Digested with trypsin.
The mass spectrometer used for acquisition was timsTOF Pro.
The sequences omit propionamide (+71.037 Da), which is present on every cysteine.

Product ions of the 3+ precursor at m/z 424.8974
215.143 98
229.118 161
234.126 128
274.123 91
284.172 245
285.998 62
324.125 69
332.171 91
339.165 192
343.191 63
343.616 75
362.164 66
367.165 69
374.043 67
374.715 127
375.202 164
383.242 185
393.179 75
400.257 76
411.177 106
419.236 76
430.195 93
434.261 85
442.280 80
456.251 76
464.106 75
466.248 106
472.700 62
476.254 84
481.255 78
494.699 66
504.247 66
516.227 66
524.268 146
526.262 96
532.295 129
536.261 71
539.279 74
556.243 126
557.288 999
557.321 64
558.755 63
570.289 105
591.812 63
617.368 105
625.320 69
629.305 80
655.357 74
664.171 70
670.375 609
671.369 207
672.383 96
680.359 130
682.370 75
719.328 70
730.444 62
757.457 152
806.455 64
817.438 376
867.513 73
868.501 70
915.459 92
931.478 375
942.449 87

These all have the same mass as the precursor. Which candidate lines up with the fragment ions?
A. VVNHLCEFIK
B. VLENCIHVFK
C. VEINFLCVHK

Which one? C, VEINFLCVHK.

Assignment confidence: secure
Ion assignments: b2 229.118, y2 284.172, int INF 375.202, y3 383.242, b4 456.251, y7(2+) 466.248, int EINF 504.247, int LCVH 524.268, y4-18 539.279, y4 557.288, y5 670.375, y6 817.438, y7 931.478